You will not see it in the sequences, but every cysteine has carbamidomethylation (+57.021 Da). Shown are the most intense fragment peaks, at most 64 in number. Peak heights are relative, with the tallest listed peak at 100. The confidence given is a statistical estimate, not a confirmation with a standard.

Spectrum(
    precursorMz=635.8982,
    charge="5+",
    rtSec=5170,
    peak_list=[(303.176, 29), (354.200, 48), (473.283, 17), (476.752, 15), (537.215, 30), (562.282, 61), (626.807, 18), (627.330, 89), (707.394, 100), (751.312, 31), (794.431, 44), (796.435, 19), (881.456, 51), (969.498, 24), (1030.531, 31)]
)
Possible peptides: {"GHNGGGGVDFFKPHETTNAEGNASSPHNLAR": "very likely"}
Bond coverage: 9 of 30 | Precursor neutral mass: 3174.455 Da | Order taken from the database: G1-G7, V8-D9, F10-A19, G21-N22, P26-H27, N28-R31
Fragment matches: 354.200 y6^2; 473.283 y4; 476.752 y9^2; 537.215 b7; 562.282 y11^2; 626.807 y12^2; 707.394 y6; 751.312 b9; 794.431 y7; 881.456 y8

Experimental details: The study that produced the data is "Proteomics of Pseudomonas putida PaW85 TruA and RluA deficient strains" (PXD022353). Organism: Pseudomonas putida KT2440. Protein cleavage by trypsin. Note that the instrument was LTQ Orbitrap XL.